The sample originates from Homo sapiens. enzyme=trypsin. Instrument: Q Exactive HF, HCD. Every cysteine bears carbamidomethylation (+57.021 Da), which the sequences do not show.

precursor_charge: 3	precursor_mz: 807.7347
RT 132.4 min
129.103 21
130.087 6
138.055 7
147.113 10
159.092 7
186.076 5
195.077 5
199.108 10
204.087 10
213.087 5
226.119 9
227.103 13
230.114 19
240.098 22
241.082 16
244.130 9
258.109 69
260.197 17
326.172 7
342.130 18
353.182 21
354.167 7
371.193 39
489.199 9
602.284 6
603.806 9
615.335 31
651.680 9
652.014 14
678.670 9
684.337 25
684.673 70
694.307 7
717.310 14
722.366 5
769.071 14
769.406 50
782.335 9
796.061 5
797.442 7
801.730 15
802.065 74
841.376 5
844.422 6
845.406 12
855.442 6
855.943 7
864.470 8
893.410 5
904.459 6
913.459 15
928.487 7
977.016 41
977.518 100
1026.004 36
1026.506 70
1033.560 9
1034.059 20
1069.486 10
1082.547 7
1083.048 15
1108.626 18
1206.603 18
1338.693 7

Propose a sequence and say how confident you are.
- QEIPEDFLDKPTLLS(ph)PEELK, probability 0.99

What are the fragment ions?
y1 = 147.113; y2 = 260.197; y5 = 615.335; y6 = 782.335; y10 = 1206.603; y10^2 = 603.806; y14^2 = 855.442; y17^2 = 1026.004; y17^3 = 684.337; y18^2 = 1082.547; b2 = 258.109; b3 = 371.193; y1-18 = 129.103; y1-17 = 130.087; y7-98 = 797.442; y10-98 = 1108.626; y16-98^2 = 928.487; y17-98^2 = 977.016; y18-98^2 = 1033.560; b2-18 = 240.098; b2-17 = 241.082; b3-18 = 353.182; b3-17 = 354.167; b6-18 = 694.307; b7-18 = 841.376; b9-18 = 1069.486; a2 = 230.114; p-18^3 = 801.730; p-17^3 = 802.065; PT internal = 199.108; PE internal = 227.103; DK internal = 244.130; PED internal = 342.130; PEDF internal = 489.199; PEDFL internal = 602.284; PEDFLD internal = 717.310; y14^2 M+1 = 855.943; y17^2 M+1 = 1026.506; y18-98^2 M+1 = 1034.059; y18^2 M+1 = 1083.048